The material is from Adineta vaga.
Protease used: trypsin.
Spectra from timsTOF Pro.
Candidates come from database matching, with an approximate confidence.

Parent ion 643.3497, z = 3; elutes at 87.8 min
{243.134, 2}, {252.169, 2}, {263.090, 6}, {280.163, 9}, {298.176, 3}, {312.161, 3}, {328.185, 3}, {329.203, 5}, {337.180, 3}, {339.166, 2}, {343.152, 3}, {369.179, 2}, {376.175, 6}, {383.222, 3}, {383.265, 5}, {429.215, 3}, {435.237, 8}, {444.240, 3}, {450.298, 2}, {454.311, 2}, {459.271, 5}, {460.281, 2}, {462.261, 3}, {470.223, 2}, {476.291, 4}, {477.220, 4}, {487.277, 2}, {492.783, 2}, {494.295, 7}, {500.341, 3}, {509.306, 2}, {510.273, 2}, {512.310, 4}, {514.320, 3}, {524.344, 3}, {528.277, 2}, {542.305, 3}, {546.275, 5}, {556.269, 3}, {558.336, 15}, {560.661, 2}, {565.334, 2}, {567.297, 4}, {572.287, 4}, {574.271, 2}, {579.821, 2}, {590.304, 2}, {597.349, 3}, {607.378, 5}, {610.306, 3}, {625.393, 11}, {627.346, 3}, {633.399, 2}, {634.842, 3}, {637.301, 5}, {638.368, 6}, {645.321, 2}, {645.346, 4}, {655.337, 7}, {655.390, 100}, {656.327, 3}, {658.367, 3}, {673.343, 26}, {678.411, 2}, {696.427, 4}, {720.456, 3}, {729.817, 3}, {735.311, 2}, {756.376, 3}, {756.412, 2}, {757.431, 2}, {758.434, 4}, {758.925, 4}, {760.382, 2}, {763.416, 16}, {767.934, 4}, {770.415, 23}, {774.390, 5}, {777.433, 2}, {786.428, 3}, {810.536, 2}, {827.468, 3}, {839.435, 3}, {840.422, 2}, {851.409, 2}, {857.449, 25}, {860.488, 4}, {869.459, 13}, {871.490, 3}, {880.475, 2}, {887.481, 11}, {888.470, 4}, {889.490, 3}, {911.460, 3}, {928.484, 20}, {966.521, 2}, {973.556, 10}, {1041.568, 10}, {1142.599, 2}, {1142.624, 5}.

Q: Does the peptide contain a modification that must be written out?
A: No modification to report.

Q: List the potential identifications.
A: MMLPTVITLASDPVANVR
ID confidence: confident
Other contenders: none in contention

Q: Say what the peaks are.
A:
ion	m/z
b2	263.090
int. PTV	298.176
b3	376.175
y4	459.271
int. PTVIT	512.310
a5	546.275
b5-H2O	556.269
y5	558.336
b5	574.271
int. PTVITL	625.393
y6-NH3	638.368
a6	645.346
b6-H2O	655.337
y6	655.390
b6	673.343
a7	758.434
y15-H2O^2+	767.934
y7	770.415
b7	786.428
y8-H2O	839.435
y8-NH3	840.422
y8	857.449
b8-H2O	869.459
b8	887.481
y9-NH3	911.460
y9	928.484
y10	1041.568
y11	1142.624

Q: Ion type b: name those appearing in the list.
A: b2, b3, b5, b6, b7 and b8.